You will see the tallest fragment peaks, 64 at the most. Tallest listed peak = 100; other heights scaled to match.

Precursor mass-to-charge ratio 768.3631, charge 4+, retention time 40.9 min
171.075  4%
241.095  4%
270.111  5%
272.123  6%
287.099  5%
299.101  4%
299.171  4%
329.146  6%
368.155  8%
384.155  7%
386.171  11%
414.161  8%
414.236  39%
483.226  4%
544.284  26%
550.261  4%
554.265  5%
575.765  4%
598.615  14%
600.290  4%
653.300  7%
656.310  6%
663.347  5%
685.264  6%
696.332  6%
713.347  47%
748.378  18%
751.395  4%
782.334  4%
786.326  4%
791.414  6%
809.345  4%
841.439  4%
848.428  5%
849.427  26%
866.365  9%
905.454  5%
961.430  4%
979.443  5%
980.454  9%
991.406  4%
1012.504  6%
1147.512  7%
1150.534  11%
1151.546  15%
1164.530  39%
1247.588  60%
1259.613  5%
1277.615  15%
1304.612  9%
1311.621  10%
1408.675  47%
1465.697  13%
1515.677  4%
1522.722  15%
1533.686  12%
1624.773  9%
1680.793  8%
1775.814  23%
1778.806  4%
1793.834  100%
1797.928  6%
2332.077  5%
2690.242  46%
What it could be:
* GDSGPP[Oxidation]GPQGLQGIP[Oxidation]GTGGPP[Oxidation]GENGKP[Oxidation]GEP[Oxidation]GPK: 60%
* GDSGPP[Oxidation]GPQGLQGIP[Oxidation]GTGGPP[Oxidation]GENGKP[Oxidation]GEPGP[Oxidation]K: 10%
Neutral mass: 3069.423 Da
Fragment assignments for the leading candidate: 171.075 [P[Oxidation]G internal], 272.123 [P[Oxidation]GT internal], 299.101 [b4-H2O], 299.171 [QGL internal], 329.146 [P[Oxidation]GTG internal], 414.161 [b5], 414.236 [y4], 550.261 [PP[Oxidation]GPQG internal], 598.615 [y19+++], 656.310 [y13++], 713.347 [y7], 809.345 [b9], 841.439 [y8], 866.365 [b10], 961.430 [b11-H2O], 979.443 [b11], 1012.504 [y10], 1147.512 [b13-NH3], 1164.530 [b13], 1259.613 [b14-H2O], 1277.615 [b14], 1311.621 [y13], 1408.675 [y14], 1465.697 [y15], 1522.722 [y16], 1680.793 [y18], 1775.814 [y19-H2O], 1793.834 [y19]

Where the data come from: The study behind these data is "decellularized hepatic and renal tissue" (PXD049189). The sample was obtained from Mus musculus. The study characterizes the matrisome of mouse liver and kidney extracellular matrix scaffolds produced by a perfusion-based whole organ decellularization protocol. Decellularized liver scaffolds (ten, with technical replicates for five) and decellularized kidney pairs (three) were analysed by label-free shotgun proteomics to compare tissue-specific matrisome composition. Digestion was done with trypsin. Note that the instrument was impact II.